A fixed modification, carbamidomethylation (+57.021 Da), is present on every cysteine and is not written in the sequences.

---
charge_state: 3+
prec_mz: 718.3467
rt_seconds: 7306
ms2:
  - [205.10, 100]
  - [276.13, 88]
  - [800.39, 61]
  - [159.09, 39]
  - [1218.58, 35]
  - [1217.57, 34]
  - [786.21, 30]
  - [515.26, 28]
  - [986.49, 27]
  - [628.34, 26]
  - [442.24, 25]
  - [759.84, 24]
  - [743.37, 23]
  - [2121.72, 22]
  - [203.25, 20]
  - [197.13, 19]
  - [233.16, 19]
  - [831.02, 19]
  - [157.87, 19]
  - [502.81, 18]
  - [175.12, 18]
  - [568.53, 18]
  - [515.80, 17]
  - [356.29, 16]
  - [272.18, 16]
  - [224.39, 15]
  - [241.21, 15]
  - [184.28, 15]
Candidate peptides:
  FGAVFLWDSGSSVGDLSGHSK, 0.90
Molecular formula: C97H141N25O31
Theoretical neutral mass: 2152.0225 Da
Mass error: -2.0 ppm
Bond coverage: 9 of 20
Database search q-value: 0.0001
From protein: WD repeat domain 1 (WDR1, A0A671UFB5)
Location: 128-148
Species: Sparus aurata
Neutral mass: 2152.018 Da
Residues the ladder does not order: F1-G2, V4-L6, W7-D8, S9-S11, S12-V13, S17-K21
Peak identities:
ion	m/z
b(2)+	205.10
b(3)+	276.13
y(8)+	800.39
immonium W	159.09
y(13)+ M+1	1218.58
y(13)+	1217.57
y(5)+	515.26
y(10)+	986.49
y(6)+	628.34
y(15)++	759.84
y(7)+	743.37

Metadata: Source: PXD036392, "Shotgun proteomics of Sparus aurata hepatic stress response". The sample is from Sparus aurata. Recorded for this sample: material: liver; trial: net handling; time: 45 days. The digesting enzyme was trypsin. MS/MS acquired on Q Exactive.